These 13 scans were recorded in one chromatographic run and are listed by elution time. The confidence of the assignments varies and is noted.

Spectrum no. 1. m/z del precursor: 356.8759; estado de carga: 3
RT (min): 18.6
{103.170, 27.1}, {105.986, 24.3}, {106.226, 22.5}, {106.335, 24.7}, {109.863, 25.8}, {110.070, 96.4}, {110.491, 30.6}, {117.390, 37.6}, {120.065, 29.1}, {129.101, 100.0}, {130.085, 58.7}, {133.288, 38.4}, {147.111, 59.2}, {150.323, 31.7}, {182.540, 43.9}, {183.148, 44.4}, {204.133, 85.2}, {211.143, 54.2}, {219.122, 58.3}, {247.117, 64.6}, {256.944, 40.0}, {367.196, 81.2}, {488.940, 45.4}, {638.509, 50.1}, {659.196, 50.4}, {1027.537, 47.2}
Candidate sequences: unidentified

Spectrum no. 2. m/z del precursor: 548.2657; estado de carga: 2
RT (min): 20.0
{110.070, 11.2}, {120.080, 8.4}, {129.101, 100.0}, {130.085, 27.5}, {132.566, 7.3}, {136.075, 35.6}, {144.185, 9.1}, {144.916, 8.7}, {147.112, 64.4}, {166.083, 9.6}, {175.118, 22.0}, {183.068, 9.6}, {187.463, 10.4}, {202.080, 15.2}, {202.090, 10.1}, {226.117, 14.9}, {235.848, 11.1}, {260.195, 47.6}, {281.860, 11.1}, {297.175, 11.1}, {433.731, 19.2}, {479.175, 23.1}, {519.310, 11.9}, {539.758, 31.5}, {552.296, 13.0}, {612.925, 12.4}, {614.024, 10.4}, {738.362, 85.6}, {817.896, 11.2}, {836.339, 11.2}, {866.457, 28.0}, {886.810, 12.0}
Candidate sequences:
* NDKGEYEIK [90%]
Modifications: none
Chemical formula: C47H74N12O18
Monoisotopic mass: 1094.5244 Da
Error: -6.9 ppm
Source protein: Kojibiose hydrolase (Fjoh_4428, A5FBJ5)
Protein positions: 457-465
Ion assignments:
147.112 → y1
260.195 → y2
552.296 → y4
738.362 → y6
866.457 → y7
433.731 → y7²⁺
836.339 → b7
129.101 → y1-H2O
130.085 → y1-NH3
202.080 → a2
539.758 → prec-NH3²⁺
479.175 → int GEYE
136.075 → immonium Y

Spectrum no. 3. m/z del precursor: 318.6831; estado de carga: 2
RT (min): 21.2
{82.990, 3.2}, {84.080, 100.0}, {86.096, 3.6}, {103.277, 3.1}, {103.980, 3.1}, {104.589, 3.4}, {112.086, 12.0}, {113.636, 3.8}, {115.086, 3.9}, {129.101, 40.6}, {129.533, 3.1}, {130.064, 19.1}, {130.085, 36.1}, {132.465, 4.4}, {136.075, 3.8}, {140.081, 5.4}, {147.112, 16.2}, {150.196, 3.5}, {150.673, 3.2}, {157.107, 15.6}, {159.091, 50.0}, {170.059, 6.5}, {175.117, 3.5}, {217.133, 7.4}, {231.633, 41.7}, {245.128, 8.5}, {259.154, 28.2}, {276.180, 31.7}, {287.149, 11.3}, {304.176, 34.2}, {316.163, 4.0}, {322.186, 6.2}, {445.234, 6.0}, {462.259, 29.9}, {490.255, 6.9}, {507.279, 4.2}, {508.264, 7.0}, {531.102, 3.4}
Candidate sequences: unknown

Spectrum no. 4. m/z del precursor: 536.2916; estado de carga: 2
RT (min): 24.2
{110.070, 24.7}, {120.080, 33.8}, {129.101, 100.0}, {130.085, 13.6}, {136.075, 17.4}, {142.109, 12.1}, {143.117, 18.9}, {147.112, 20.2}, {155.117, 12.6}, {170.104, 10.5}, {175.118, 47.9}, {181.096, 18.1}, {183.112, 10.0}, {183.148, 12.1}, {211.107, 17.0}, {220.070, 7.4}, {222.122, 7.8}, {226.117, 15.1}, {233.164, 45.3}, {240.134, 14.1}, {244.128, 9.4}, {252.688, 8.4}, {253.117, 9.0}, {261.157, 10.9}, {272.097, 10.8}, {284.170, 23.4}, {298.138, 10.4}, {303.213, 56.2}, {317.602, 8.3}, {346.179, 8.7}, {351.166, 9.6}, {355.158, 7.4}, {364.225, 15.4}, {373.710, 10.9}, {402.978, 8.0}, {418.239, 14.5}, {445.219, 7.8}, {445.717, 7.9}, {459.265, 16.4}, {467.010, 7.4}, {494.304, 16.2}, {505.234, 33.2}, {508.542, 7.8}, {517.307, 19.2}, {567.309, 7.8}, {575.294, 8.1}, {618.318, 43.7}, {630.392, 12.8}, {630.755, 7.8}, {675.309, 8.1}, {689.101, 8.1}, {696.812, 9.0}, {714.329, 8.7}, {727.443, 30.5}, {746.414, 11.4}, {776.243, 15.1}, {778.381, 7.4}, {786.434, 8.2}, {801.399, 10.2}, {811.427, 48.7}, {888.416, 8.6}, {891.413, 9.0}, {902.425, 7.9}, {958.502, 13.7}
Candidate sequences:
* IFSETPIHK [75%]
* none of these [25%]
Ion assignments:
147.112 → y1
284.170 → y2
494.304 → y4
811.427 → y7
958.502 → y8
261.157 → b2
129.101 → y1-H2O
130.085 → y1-NH3
233.164 → a2
110.070 → immonium H
120.080 → immonium F

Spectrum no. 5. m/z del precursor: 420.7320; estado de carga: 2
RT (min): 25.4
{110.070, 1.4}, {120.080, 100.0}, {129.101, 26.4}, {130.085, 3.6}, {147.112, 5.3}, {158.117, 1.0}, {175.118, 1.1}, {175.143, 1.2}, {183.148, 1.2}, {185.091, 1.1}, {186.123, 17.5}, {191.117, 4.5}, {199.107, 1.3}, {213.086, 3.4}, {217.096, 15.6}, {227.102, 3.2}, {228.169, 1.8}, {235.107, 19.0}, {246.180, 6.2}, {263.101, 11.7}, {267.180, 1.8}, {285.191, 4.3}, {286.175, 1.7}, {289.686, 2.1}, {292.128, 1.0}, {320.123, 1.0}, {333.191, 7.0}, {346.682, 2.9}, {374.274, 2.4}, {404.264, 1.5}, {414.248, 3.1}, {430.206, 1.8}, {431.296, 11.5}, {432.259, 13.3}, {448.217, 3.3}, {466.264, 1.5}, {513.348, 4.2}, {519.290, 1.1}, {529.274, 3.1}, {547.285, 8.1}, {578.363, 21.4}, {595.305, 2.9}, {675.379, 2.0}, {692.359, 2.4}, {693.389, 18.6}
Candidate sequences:
* FDFGKVK [98%]
Modifications: none
Chemical formula: C41H61N9O10
Monoisotopic mass: 839.4541 Da
Error: -5.6 ppm
Source protein: UPF0173 metal-dependent hydrolase Fjoh_2786 (Fjoh_2786, A5FG55)
Protein positions: 97-103
Ion assignments:
147.112 → y1
246.180 → y2
374.274 → y3
431.296 → y4
578.363 → y5
289.686 → y5²⁺
693.389 → y6
263.101 → b2
129.101 → y1-H2O
130.085 → y1-NH3
228.169 → y2-H2O
675.379 → y6-H2O
235.107 → a2
186.123 → int GK
285.191 → int GKV
320.123 → int DFG
333.191 → int FGK
432.259 → int FGKV
448.217 → int DFGK
120.080 → immonium F

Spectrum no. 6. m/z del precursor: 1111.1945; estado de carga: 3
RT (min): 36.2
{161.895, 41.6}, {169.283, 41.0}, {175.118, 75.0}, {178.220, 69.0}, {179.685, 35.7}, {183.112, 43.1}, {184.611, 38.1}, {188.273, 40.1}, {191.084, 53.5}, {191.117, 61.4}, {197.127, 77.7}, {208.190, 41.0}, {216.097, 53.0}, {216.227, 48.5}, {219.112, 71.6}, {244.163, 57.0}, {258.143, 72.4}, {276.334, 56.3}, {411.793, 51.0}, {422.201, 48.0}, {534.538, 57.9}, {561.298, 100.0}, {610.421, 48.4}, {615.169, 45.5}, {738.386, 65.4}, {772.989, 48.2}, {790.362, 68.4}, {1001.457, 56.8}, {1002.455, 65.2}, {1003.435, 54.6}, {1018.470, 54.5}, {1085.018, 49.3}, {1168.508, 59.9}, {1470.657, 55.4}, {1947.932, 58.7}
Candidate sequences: unassigned

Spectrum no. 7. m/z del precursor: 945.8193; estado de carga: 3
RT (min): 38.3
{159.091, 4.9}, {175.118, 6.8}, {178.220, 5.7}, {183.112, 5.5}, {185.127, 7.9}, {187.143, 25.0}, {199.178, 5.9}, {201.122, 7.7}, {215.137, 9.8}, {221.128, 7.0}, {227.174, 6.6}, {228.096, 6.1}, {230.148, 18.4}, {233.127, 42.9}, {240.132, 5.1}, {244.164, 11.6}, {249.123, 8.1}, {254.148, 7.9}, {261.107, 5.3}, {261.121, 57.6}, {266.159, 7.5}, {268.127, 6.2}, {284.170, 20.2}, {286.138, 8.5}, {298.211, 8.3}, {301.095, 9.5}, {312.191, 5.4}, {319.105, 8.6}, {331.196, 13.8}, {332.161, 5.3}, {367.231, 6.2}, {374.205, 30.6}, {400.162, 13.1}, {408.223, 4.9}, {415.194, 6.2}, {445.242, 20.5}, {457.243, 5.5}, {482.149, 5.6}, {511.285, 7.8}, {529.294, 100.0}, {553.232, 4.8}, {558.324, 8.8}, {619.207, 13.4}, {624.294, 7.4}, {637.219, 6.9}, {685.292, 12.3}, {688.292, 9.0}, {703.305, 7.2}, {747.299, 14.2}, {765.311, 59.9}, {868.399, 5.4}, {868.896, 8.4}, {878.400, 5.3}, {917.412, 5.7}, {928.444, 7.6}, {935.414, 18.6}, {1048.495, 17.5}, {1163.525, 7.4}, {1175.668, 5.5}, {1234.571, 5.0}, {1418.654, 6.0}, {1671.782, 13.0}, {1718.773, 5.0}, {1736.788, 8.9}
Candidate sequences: unidentified

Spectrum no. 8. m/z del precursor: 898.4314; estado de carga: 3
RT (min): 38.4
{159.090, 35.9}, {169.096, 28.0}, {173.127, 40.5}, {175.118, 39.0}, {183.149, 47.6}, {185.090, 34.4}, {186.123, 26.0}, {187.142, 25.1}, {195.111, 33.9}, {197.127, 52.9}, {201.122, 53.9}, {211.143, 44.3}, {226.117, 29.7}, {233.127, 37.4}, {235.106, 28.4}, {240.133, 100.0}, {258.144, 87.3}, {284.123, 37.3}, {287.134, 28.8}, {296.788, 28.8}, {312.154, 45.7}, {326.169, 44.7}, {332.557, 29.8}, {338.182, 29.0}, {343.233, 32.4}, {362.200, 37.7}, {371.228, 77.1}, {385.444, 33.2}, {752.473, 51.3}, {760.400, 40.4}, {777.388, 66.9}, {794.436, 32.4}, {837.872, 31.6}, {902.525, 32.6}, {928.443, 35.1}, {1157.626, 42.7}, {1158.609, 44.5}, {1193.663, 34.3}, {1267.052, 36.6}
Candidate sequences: no confident match

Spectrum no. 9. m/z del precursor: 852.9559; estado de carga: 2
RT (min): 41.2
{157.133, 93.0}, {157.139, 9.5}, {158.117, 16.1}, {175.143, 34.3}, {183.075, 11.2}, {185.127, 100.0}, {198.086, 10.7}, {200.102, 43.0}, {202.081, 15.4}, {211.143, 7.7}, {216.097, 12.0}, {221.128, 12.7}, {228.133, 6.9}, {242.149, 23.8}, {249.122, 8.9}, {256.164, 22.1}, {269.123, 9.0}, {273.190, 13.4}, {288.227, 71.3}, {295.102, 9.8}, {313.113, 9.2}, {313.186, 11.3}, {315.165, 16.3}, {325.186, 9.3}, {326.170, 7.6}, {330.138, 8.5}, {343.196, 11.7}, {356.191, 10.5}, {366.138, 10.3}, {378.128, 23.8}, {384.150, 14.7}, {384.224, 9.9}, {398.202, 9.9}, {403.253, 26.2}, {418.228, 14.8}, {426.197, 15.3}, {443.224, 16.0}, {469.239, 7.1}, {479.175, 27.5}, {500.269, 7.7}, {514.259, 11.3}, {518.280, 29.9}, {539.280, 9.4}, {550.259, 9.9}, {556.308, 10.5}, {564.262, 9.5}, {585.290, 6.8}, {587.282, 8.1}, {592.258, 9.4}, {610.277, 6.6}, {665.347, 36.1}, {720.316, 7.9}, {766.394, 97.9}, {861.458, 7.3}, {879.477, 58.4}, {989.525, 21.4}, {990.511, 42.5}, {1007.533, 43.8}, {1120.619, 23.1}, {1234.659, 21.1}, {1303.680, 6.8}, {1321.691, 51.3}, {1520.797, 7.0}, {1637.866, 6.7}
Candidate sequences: unassigned

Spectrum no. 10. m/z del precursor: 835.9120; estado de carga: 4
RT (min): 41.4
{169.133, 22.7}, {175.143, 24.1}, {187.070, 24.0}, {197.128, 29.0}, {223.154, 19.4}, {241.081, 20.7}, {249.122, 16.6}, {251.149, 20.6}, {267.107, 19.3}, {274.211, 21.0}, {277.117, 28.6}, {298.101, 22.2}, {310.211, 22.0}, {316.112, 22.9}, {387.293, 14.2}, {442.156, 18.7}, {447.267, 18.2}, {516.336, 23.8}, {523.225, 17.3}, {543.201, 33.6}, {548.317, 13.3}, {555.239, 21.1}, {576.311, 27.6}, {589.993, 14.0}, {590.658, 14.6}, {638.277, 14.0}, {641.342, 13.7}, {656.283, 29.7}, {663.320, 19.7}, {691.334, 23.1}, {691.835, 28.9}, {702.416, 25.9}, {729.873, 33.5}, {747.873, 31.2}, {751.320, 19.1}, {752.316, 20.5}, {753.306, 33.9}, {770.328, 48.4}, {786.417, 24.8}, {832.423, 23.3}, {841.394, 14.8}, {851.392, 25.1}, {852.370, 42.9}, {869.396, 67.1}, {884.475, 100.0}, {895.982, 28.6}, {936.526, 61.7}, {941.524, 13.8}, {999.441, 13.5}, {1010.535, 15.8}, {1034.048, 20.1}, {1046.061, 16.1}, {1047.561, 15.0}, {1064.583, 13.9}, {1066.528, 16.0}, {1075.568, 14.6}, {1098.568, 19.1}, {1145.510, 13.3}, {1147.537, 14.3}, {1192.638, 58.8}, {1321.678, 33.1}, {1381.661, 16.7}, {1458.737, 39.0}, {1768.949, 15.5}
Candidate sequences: unidentified

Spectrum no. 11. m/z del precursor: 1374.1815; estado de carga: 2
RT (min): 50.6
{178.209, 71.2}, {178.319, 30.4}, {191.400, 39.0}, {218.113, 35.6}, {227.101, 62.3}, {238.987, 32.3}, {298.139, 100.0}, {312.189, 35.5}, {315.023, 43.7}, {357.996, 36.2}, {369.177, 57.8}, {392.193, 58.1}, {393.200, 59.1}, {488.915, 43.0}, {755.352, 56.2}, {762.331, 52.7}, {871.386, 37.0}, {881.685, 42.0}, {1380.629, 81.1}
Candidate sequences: unknown

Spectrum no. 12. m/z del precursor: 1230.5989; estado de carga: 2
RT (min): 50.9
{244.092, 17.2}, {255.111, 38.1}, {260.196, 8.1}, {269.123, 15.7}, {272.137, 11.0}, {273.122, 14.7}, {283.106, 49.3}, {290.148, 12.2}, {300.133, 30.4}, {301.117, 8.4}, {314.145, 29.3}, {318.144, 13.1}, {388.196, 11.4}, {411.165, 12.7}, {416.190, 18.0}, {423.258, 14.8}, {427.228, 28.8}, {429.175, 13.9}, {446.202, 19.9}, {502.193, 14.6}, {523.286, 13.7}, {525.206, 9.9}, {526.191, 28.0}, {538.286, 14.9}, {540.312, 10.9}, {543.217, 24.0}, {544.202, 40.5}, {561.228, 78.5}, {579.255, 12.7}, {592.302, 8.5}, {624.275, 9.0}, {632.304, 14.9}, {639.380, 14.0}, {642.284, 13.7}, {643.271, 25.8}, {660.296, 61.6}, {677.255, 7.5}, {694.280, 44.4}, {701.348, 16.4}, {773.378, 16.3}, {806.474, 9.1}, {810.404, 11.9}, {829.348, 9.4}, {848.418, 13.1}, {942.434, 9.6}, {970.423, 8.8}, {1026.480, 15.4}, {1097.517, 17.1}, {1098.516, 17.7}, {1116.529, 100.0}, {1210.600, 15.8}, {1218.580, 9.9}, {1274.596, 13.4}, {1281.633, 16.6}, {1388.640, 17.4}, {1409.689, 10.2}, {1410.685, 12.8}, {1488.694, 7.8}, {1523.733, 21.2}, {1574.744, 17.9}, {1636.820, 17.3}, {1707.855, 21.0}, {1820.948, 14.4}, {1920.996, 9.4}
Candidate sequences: no reliable match
Some peaks fit a peptide that may have been co-isolated: NAQLLVLAINQALASEAFSTAGTR (2+), giving b3 314.145, b4 427.228, b5 540.312, y6 592.302, b6 639.380, y10 1026.480, y11 1097.517, y12 1210.600, y16 1636.820, y17 1707.855, y18 1820.948

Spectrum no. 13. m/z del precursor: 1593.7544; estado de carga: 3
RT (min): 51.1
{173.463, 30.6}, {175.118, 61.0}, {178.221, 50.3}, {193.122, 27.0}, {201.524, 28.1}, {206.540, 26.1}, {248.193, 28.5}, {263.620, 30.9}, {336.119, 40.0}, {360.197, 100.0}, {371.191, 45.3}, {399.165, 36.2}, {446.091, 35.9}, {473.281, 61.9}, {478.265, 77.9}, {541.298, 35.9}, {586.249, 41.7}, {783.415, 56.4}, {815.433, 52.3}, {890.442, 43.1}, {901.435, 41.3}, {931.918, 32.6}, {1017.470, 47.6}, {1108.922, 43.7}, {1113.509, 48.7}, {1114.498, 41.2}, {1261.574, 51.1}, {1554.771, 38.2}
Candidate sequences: none found

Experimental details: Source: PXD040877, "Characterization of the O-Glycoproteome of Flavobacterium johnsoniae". The sample under study is from Flavobacterium johnsoniae UW101. Sample conditions: strain: UW101; material: soluble fraction; extract: SDS-PAGE gel bands, trypsin digest. The protein sample was treated with trypsin for digestion. Spectra were acquired on Orbitrap Fusion Lumos.